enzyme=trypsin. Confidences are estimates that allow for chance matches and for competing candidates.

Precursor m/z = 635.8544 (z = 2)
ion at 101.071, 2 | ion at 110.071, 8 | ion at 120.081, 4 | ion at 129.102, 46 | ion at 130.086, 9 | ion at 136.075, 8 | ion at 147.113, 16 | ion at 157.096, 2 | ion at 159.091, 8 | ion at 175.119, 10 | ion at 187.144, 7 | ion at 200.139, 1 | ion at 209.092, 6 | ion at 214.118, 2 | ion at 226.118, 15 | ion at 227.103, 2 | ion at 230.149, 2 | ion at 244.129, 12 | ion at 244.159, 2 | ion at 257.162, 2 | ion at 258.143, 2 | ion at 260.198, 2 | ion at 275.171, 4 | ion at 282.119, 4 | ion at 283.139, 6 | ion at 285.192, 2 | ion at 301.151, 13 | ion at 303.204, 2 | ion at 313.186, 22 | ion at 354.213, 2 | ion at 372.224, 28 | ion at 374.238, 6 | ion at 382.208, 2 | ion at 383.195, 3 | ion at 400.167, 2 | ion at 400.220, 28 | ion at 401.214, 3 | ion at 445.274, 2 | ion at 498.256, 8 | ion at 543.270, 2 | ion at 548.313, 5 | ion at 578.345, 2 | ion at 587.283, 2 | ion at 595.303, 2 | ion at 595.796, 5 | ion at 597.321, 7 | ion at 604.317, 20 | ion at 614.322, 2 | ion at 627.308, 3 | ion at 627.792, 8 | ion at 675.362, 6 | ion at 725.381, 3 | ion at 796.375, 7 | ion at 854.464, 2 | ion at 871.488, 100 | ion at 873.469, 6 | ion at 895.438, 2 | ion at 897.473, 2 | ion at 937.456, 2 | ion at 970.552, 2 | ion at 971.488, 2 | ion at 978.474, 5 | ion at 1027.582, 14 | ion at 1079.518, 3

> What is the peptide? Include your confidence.
DKGVPVTEAVQK (high, 99%)

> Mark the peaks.
101.07: imm. Q; 129.10: y1-H2O; 130.09: y1-NH3; 147.11: y1; 157.10: int. GV; 226.12: b2-H2O; 227.10: b2-NH3; 244.13: b2; 257.16: y2-H2O; 258.14: y2-NH3; 275.17: y2; 283.14: b3-H2O; 285.19: int. KGV; 301.15: b3; 372.22: a4; 374.24: y3; 382.21: b4-H2O; 383.20: b4-NH3; 400.22: b4; 445.27: y4; 498.26: int. PVTEA; 578.35: y11²⁺; 597.32: int. PVTEAV; 675.36: y6; 854.46: y8-NH3; 871.49: y8; 897.47: b9; 970.55: y9; 1027.58: y10

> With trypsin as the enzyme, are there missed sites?
1: after K2.

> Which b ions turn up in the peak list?
b2, b3, b4 and b9.

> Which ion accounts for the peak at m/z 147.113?
m/z 147.113 is labelled y1, which refers to the last residue (K), charge 1+.

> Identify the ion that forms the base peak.
The ion at m/z 871.488 is y8, corresponding to the last 8 residues (PVTEAVQK), charge 1+.